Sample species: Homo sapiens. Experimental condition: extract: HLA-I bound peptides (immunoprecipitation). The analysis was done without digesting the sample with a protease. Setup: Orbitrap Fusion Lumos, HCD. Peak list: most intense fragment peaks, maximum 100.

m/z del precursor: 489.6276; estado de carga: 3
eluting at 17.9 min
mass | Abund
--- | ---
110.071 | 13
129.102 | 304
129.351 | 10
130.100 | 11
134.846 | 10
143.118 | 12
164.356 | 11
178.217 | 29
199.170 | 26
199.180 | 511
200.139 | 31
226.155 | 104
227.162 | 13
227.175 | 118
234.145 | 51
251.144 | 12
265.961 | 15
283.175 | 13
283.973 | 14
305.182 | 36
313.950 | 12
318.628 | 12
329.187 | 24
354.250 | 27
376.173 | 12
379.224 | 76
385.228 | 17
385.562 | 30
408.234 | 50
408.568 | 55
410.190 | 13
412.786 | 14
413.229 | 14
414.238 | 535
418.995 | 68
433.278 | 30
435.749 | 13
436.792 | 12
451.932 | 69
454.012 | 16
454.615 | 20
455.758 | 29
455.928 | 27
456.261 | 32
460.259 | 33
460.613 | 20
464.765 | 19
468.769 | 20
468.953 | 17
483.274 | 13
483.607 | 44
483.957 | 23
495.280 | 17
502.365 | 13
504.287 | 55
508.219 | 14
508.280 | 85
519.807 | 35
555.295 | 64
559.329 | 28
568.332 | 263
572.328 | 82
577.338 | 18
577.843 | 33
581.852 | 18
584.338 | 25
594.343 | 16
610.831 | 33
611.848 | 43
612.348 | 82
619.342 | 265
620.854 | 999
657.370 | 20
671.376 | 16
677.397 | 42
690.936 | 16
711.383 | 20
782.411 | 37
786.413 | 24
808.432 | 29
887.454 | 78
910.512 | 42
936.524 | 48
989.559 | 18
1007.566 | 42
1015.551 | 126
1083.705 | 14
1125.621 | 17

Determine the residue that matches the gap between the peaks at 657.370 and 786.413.
gap=129.043; residue=glutamate (E); residue mass=129.043

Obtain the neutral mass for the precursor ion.
Neutral mass: 1465.861 Da; formula: (m/z − 1.00728) × 3.

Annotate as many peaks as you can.
y11++ = 620.85, y11+++ = 414.24, a2 = 199.18, y9 = 1015.55, b2 = 227.18, int. PK = 226.16, y9++ = 508.28, y10++ = 572.33, y8 = 887.45, y12+++ = 451.93, y2 = 234.15, y11-H2O++ = 611.85, y12++ = 677.40, y3 = 305.18, int. KA = 200.14, y4 = 433.28, int. PKK = 354.25, int. PKKTE = 584.34, y6++ = 329.19, y7 = 786.41, precursor-NH3+++ = 483.96, y6 = 657.37, b10++ = 581.85, int. PKKTES = 671.38, immonium H = 110.07

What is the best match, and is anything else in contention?
1. LLPKKTESHKAKS, almost certain